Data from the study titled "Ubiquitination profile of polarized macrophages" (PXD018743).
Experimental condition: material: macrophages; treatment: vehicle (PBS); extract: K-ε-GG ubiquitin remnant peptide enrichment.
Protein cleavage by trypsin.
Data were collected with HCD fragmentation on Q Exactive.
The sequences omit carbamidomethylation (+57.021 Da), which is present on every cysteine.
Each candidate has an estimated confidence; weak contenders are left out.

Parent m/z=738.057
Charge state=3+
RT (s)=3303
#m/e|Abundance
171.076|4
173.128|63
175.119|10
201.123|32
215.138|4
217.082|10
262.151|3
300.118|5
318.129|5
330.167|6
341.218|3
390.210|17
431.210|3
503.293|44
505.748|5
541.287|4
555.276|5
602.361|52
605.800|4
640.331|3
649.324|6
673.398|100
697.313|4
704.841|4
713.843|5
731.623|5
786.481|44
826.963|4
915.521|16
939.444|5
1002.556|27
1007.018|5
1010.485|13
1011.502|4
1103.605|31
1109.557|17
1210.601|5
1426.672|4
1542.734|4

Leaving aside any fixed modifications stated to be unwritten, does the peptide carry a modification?
Yes; a diglycine remnant of ubiquitin on K7.

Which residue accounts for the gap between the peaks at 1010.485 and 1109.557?
With a residue mass of 99.068, valine (V) matches the gap of 99.072.

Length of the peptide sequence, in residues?
19 residues in total.

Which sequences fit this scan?
SLETEHK[+114.0429]AVTSEIAVLQSR [0.99]

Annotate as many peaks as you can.
173.13 [a2] | 175.12 [y1] | 201.12 [b2] | 217.08 [SE internal] | 262.15 [y2] | 300.12 [TSE-H2O internal] | 318.13 [TSE internal] | 330.17 [b3] | 341.22 [VLQ internal] | 390.21 [y3] | 431.21 [b4] | 503.29 [y4] | 505.75 [b8²⁺] | 555.28 [b9²⁺] | 602.36 [y5] | 605.80 [b10²⁺] | 649.32 [b11²⁺] | 673.40 [y6] | 697.31 [b6] | 704.84 [b12-H2O²⁺] | 713.84 [b12²⁺] | 786.48 [y7] | 826.96 [y14²⁺] | 915.52 [y8] | 939.44 [b7] | 1002.56 [y9] | 1010.49 [b8] | 1103.61 [y10] | 1109.56 [b9] | 1210.60 [b10] | 1426.67 [b12]

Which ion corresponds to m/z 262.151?
The identity of the m/z 262.151 peak is y2: the last 2 residues (SR), charge 1+.

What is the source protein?
Dolichyl-diphosphooligosaccharide--protein glycosyltransferase subunit 1 (Rpn1, Q91YQ5), residues 519 to 537.

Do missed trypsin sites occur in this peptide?
There are none.